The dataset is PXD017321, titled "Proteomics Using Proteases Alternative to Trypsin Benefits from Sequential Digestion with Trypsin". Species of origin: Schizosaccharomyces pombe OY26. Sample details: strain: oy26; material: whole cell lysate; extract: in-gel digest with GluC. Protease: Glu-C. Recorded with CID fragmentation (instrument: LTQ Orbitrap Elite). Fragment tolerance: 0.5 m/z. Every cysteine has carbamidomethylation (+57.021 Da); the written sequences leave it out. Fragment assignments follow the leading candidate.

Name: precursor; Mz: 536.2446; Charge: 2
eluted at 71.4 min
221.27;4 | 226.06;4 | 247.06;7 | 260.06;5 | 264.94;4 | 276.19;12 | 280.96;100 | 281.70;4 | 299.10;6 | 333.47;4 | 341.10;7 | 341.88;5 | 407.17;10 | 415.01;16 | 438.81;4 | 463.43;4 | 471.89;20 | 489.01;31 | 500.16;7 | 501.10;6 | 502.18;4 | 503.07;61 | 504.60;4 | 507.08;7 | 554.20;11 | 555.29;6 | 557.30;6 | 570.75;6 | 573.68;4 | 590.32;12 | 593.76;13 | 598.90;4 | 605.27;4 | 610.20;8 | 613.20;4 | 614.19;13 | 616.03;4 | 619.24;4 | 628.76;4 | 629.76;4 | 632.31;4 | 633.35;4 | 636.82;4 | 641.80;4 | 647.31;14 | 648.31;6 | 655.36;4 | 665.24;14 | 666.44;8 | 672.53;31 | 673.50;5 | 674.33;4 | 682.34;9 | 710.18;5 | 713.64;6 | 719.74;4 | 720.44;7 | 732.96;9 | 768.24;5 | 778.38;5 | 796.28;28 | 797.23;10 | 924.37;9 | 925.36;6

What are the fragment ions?
276.19 y2+ +KE | 407.17 y3+ +M | 554.20 y4+ +F | 682.34 y5+ +K | 665.24 b5+ | 796.28 b6+ +M | 924.37 b7+ +K | 471.89 y7-H2O++ | 500.16 b4-H2O+ | 647.31 b5-H2O+ | 247.06 a2+ | 768.24 a6+ | 797.23 b6+ 13C | 925.36 b7+ 13C

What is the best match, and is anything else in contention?
(-17.03)-QYDKFMKE (secure, 99%)

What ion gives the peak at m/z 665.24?
m/z 665.24 = b5+; the first 5 residues (QYDKF), charge 1+.